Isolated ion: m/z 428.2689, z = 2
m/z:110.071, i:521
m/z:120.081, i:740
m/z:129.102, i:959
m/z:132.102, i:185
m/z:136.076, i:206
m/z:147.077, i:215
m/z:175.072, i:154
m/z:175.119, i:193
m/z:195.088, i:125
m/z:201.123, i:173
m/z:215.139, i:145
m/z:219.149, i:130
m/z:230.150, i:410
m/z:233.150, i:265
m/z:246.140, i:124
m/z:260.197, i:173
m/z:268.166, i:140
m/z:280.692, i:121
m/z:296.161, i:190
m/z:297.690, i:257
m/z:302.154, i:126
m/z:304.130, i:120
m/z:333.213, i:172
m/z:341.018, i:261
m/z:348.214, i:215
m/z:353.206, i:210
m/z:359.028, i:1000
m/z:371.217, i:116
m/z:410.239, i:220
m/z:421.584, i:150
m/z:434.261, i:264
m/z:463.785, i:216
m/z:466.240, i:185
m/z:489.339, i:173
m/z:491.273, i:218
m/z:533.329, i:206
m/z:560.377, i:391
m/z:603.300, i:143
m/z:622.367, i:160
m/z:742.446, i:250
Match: [Gln->pyro-Glu]-QAIATKKI
Confidence in the match: high, 90%
Formula: C39H70N10O11
Calculated mass: 854.5226 Da
Share of listed intensity explained: 13%
Backbone bonds with an ion: 4 of 7
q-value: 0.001
From protein: Apolipoprotein B-100 (APOB, P04114)
Organism: Homo sapiens
Assigned peaks: y1 +I (132.102) | y2 +K (260.197) | y4 +TK (489.339) | y5 +A (560.377) | y5++ (280.692) | b3 +[Gln->pyro-Glu]-QAI (296.161) | a3 (268.166)

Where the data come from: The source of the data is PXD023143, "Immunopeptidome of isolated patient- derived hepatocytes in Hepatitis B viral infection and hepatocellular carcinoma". Biological source: Homo sapiens. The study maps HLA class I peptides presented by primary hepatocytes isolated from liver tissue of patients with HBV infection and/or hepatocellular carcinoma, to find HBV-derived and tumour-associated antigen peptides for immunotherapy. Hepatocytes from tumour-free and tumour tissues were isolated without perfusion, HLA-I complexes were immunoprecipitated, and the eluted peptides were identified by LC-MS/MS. Enzyme field: none; sample not digested. Note that the data were acquired on Orbitrap Fusion Lumos with HCD fragmentation.